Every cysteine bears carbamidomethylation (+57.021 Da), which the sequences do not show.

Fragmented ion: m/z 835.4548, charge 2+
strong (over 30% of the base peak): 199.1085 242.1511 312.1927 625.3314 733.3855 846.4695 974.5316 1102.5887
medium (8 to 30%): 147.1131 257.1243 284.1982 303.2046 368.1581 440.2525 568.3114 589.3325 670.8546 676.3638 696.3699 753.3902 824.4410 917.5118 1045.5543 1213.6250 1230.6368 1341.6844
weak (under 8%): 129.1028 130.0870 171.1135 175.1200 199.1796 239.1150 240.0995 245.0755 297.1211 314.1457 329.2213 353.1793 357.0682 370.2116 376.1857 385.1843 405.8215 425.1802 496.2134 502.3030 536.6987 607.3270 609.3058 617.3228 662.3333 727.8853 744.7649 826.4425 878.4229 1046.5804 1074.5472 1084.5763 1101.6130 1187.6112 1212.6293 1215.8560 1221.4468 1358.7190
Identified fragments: 147.11: y1 | 303.20: y3 | 502.30: y5 | 589.33: y6 | 676.36: y7 | 733.39: y8 | 846.47: y9 | 917.51: y10 | 974.53: y11 | 1102.59: y13 | 1230.64: y14 | 1358.72: y15 | 199.11: b2 | 312.19: b3 | 440.25: b4 | 568.31: b5 | 625.33: b6 | 696.37: b7 | 753.39: b8 | 129.10: y1-H2O | 130.09: y1-NH3 | 1084.58: y13-H2O | 1212.63: y14-H2O | 1213.63: y14-NH3 | 1341.68: y15-NH3 | 670.85: y15-H2O 2+ | 727.89: y16-NH3 2+ | 607.33: b6-H2O | 171.11: a2 | 284.20: a3 | 826.44: precursor-H2O 2+ | 242.15: internal LQ | 257.12: internal QQ | 314.15: internal QQG | 370.21: internal LQQ | 385.18: internal QQGA
Candidate peptides:
#1 (+42.01)-GVLQQGAGALGSSAQGVK (near certain, 99%)
PTMs: acetylation on the N-terminus
Formula: C70H120N22O25
Theoretical neutral mass: 1668.8795 Da
Precursor error: +9.3 ppm
Bond coverage: 14 of 17
Source protein: Palmitoyltransferase ZDHHC11 (ZDHHC11, Q9H8X9)
Location: 297-314
Taxon: Homo sapiens

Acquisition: Taxon: Homo sapiens. Digestion protease: trypsin. Precursors were fragmented using HCD.